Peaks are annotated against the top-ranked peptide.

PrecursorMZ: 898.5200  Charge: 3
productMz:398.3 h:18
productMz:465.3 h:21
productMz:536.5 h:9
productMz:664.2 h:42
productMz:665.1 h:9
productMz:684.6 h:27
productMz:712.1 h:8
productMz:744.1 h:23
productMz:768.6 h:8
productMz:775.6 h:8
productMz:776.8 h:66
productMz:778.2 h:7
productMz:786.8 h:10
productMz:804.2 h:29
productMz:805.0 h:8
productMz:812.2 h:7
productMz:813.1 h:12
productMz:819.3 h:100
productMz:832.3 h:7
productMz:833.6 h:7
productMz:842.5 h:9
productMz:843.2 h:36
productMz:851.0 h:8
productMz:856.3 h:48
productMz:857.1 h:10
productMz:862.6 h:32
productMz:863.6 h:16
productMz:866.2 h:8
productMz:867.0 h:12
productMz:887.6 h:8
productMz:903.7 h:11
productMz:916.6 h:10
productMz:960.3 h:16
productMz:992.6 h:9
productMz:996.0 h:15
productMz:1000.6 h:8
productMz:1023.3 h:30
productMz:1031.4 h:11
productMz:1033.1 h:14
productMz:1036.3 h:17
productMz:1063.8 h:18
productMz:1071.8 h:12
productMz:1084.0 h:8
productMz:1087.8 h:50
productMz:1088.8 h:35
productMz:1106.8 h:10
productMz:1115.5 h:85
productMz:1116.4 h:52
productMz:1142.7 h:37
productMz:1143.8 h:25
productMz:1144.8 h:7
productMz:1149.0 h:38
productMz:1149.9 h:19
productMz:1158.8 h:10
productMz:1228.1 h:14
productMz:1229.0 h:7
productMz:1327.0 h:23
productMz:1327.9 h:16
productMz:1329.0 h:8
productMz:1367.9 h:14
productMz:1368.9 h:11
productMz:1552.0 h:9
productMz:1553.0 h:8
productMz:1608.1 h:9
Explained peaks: y4 at 398.3 | y9 at 862.6 | y11 +PK at 1087.8 | y12 +A at 1158.8 | y14 +PA at 1327.0 | y14²⁺ at 664.2 | y16 +PQ at 1552.0 | y16²⁺ at 776.8 | y17²⁺ +A at 812.2 | y20²⁺ +KPA at 960.3 | y21²⁺ +A at 996.0 | y22²⁺ +A at 1031.4 | y24²⁺ +PA at 1115.5 | y24³⁺ at 744.1 | y25³⁺ +K at 786.8 | y26²⁺ +P at 1228.1 | y26³⁺ at 819.3 | b5 at 465.3 | b9 at 775.6 | b10 +K at 903.7 | b12 +PA at 1071.8 | b13 +A at 1142.7 | b15 +PQ at 1367.9 | b15²⁺ at 684.6 | b17²⁺ +PA at 768.6 | b18²⁺ +A at 804.2 | b20²⁺ +PK at 916.6 | b23²⁺ +PAA at 1036.3 | b25²⁺ +PK at 1149.0 | b12²⁺ or b18³⁺ at 536.5 | y9+i at 863.6 | y11+i at 1088.8 | b13+i at 1143.8 | y14+i at 1327.9 | b15+i at 1368.9 | y16+i at 1553.0
Proposed sequence: PAAPKPAAAKPAAPQPAAPKPAAPKPGPK
Confidence in the match: 99%
Competing matches: none close
Modified residues: none; Theoretical neutral mass: 2692.5541 Da; Precursor error: -5.9 ppm; Share of listed intensity explained: 69%; Bond coverage: 15 of 28; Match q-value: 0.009; Source protein: Uncharacterized protein (CHLRE_06g285401v5, A0A2K3DPX1); Position in protein: 149-177; Precursor neutral mass: 2692.538 Da; Order taken from the database: P1-A3, P6-A7, P11-A12, P14-Q15, P16-A17, P19-K20, P21-A23, P24-K25, P26-K29

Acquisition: Biological source: Chlamydomonas reinhardtii. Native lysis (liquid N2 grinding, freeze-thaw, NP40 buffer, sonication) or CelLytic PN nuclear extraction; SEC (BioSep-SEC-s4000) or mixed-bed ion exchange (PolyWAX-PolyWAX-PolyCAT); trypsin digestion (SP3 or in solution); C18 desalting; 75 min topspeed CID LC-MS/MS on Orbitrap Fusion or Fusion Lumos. Sample details: run type: fraction series; strain: UTEX 2337 (cell wall-less); material: whole cells; extract: nuclear extract (CelLytic PN kit); method: size exclusion fractionation (BioSep-SEC-s4000), Orbitrap Fusion; fraction: 34. Digestion of the proteins employed trypsin. Fragment tolerance: 0.5 m/z.